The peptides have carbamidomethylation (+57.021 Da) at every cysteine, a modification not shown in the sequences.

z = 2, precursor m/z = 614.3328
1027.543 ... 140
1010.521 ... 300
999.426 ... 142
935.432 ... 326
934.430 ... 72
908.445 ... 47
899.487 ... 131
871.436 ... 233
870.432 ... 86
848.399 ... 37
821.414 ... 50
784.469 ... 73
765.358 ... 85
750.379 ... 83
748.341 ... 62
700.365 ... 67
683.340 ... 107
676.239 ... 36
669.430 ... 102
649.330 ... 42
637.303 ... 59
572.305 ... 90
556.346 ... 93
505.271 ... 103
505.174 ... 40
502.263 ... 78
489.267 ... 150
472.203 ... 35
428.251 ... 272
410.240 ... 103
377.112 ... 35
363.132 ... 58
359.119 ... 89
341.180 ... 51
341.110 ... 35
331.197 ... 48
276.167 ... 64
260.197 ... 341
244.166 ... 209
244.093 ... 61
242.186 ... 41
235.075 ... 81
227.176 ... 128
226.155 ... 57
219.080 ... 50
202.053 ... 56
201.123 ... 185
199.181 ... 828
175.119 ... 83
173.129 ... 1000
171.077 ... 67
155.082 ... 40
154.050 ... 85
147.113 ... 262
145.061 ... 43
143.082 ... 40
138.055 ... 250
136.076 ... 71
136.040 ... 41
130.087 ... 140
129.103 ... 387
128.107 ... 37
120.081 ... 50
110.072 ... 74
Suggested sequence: SIQDDIKPSPK
P(correct): 99%
Also possible: none close
Modifications: none | Formula: C53H90N14O19 | Calculated mass: 1226.6507 Da | Matched intensity: 44% | Cleavages seen: 8 of 10 | Observed mass: 1226.651 Da
Peak identities: y1-H2O 129.103; y1-NH3 130.087; y1 147.113; a2 173.129; b2 201.123; y2-H2O 226.155; y2 244.166; y3 331.197; int. QDD 359.119; y4-H2O 410.240; y4 428.251; int. IQDD 472.203; y9-H2O++ 505.271; y5 556.346; y6 669.430; y8 899.487; y9-NH3 1010.521; y9 1027.543

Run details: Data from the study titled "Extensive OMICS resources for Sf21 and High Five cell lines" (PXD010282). Species listed for the study: Spodoptera frugiperda and Trichoplusia ni. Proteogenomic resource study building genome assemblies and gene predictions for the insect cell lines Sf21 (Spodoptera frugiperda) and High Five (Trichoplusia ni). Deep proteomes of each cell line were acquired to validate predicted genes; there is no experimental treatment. Recorded for this sample: strain: Sf21; material: cells; extract: tryptic peptides, high pH reversed-phase prefractionated; method: MaxQuant Andromeda peak list, HCD FTMS. Protease for the digest: trypsin. Where isotope peaks gave a fragment's charge, it was converted to its singly charged m/z.